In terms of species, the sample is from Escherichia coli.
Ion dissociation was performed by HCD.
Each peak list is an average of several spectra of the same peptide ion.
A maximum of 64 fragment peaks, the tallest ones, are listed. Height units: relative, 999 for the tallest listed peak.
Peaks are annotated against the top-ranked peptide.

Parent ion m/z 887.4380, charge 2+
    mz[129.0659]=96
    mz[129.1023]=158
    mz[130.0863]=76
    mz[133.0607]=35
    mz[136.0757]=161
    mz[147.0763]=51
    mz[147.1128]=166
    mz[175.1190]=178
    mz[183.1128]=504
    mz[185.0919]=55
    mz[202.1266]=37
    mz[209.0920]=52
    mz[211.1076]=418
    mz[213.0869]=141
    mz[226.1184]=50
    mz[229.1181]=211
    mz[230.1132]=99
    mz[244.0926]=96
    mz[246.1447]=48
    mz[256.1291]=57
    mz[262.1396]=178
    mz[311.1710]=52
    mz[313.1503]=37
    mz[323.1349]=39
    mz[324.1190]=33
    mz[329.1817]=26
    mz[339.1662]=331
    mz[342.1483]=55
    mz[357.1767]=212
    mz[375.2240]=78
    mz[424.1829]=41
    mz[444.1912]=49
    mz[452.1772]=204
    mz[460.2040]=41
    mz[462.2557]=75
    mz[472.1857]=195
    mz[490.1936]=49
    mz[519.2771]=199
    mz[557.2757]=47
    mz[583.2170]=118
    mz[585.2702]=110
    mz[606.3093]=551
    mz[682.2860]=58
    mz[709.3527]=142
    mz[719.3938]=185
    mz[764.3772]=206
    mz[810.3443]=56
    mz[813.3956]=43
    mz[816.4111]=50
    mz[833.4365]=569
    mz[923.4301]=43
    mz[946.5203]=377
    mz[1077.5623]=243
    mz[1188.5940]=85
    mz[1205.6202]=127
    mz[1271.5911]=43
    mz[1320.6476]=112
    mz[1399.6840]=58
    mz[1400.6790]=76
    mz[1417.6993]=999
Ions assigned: y13 = 1417.70, y8 = 833.44, y6 = 606.31, b2-H2O = 211.11, y9 = 946.52, b3-H2O = 339.17, y10 = 1077.56, b3 = 357.18, b2 = 229.12, y14-H2O++ = 764.38, y5 = 519.28, int PDQM = 472.19, y7 = 719.39, y2 = 262.14, y1 = 147.11, y1-H2O = 129.10, y13++ = 709.35, int PD = 213.09, y11 = 1205.62, y12 = 1320.65, int PDQMI = 585.27, int DQ = 244.09, y11-NH3 = 1188.59, y3 = 375.22, y1-NH3 = 130.09, y13-NH3 = 1400.68, y4 = 462.26, b7-H2O = 810.34, int PD-CO = 185.09, int QP = 226.12, y8-NH3 = 816.41, b8-H2O = 923.43, a3 = 329.18
Peptide candidates:
1. EVQPDQMINISGSLDK 99%
Modified residues: none
Chemical formula: C74H124N20O28S
Intensity explained: 74%
Cleavages seen: 14 of 15
Protein's organism: Escherichia coli
Residues the ladder does not order: E1-V2